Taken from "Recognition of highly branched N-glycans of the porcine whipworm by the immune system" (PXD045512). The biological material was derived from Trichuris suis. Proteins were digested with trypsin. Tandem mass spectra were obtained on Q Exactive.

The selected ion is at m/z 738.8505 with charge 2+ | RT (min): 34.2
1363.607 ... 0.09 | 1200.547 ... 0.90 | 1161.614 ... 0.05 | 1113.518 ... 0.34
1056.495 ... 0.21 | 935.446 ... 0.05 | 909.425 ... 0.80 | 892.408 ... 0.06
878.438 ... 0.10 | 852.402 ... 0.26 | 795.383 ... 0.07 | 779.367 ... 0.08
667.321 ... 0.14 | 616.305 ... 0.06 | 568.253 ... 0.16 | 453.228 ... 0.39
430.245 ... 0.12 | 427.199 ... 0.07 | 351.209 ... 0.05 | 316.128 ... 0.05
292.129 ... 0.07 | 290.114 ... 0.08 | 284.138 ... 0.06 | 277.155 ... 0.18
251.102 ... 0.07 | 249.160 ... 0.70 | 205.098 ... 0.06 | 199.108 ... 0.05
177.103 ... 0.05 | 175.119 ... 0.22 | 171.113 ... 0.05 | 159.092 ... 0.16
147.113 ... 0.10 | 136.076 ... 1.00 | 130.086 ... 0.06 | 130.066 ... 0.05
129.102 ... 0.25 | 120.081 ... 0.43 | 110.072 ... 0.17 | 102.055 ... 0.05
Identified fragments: 175.119 is y1 +R, 453.228 is y3 +FM, 568.253 is y4 +D, 667.321 is y5 +V, 795.383 is y6 +Q, 852.402 is y7 +G, 909.425 is y8 +G, 1056.495 is y9 +F, 1113.518 is y10 +G, 1200.547 is y11 +S, 1363.607 is y12 +Y, 277.155 is b2 +IY, 249.160 is a2, 177.103 is internal GF-CO, 205.098 is internal GF, 251.102 is internal YS, 292.129 is internal SGF, 120.081 is F immonium, 136.076 is Y immonium
Possible peptides:
  IYSGFGGQVDFMR, 0.99
PTMs: none | Precursor mass error: -0.2 ppm | Share of listed intensity explained: 78% | Bonds covered: 11 of 12 | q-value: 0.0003 | From protein: Uncharacterized protein (M513_01126, A0A085MKZ7) | Protein positions: 362-374 | Observed mass: 1475.686 Da | Stretches of unproven order: F11-M12